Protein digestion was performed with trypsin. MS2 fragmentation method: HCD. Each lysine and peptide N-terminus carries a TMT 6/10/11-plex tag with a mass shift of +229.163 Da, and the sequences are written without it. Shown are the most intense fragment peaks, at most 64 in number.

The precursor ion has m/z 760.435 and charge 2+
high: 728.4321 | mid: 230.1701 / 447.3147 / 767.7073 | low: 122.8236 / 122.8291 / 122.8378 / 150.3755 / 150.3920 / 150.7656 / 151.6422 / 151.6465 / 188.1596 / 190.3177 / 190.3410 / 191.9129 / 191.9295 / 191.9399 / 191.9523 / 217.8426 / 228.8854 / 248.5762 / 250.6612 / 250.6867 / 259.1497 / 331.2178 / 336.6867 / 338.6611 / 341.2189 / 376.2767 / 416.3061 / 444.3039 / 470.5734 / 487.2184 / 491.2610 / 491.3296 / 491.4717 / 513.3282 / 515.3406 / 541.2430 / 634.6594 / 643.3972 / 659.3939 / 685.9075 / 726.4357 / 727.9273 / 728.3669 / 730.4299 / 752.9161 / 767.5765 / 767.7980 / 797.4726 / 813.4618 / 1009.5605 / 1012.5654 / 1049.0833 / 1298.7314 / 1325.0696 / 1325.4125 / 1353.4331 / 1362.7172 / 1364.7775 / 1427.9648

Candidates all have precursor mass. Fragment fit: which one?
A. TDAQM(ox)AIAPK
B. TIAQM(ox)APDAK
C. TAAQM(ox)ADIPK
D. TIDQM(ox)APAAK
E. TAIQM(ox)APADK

Answer B: TIAQM(ox)APDAK. Matching b and y ions: 2 for A, 8 for B, 2 for C, 4 for D and 6 for E.

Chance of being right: 99%
Fragment ions:
prec-CH4SO^2+ 728.43
y2 447.31
intact tag 230.17
y4 659.39
b4 643.40
y5 730.43
b8-CH4SO 1009.56
b1 331.22
b5-CH4SO 726.44
b2 444.30
b3 515.34
a2 416.31
y8-CH4SO 1012.57
b6-CH4SO 797.47
y1 376.28